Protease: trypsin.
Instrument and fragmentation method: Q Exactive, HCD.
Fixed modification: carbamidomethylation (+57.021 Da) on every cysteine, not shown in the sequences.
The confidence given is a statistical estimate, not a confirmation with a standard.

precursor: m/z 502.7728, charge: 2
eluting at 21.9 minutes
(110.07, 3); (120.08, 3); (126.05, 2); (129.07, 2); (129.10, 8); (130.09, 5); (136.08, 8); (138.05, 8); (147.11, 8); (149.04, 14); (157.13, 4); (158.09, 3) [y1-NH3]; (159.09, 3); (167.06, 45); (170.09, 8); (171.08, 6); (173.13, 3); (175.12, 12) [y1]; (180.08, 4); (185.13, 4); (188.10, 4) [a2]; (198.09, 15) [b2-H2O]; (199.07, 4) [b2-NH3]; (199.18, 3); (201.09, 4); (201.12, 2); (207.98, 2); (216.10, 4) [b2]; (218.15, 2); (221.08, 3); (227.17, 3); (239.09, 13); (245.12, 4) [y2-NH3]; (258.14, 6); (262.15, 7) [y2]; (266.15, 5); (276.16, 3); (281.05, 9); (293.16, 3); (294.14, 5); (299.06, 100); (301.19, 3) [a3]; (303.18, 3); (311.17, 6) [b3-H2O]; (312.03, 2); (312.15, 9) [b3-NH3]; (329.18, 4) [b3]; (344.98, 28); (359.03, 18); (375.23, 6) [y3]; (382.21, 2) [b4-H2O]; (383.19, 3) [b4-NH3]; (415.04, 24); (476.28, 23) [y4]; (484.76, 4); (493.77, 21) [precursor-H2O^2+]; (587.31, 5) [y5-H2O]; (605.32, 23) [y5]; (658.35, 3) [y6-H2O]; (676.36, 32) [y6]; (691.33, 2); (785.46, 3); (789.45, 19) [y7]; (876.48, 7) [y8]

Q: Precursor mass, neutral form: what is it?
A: M = (m/z − 1.00728) × 2 = 1003.531 Da.

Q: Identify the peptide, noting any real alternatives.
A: QSLAETISR
Posterior probability: 99%

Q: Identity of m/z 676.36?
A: The signal at m/z 676.36 corresponds to y6, namely the last 6 residues (AETISR), charge 1+.

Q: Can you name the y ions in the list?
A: y1, y2, y3, y4, y5, y6, y7 and y8.

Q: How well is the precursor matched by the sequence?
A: Since the calculated m/z is 502.7722, the error works out to +1.2 ppm.